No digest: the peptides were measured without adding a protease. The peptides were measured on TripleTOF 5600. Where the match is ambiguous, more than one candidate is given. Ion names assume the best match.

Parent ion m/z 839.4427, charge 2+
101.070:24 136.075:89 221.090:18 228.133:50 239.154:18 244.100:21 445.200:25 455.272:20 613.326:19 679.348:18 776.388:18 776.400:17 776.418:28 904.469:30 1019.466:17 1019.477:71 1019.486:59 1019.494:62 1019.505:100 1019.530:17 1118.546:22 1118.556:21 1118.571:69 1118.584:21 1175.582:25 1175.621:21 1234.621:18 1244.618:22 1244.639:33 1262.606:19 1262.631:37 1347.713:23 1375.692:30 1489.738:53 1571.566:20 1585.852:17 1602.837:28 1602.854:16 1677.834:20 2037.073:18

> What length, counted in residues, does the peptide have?
The peptide has 16 residues.

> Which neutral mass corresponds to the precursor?
Applying (m/z − 1.00728) × 2 yields 1676.871 Da.

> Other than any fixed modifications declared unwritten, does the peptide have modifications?
Nope.

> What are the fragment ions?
{"imm Q": 101.070, "imm Y": 136.075, "b4": 455.272, "b6": 613.326, "b13-H2O²⁺": 679.348, "b7": 776.400, "b8": 904.469, "b9": 1019.494, "b10": 1118.556, "b11": 1175.582, "a12": 1234.621, "b12-H2O": 1244.618, "b12": 1262.606, "a13": 1347.713, "b13": 1375.692, "b14": 1489.738, "b15": 1602.837, "p": 1677.834}

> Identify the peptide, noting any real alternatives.
RGLQGTYQDVGSLNIG
Probability correct: 99%

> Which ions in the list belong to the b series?
b4, b6, b7, b8, b9, b10, b11, b12, b13, b14 and b15.

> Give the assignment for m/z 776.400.
The peak at m/z 776.400 belongs to b7, i.e. the first 7 residues (RGLQGTY), charge 1+.

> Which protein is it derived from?
B-cell antigen receptor complex-associated protein alpha chain (CD79A, P11912), residues 204 to 219.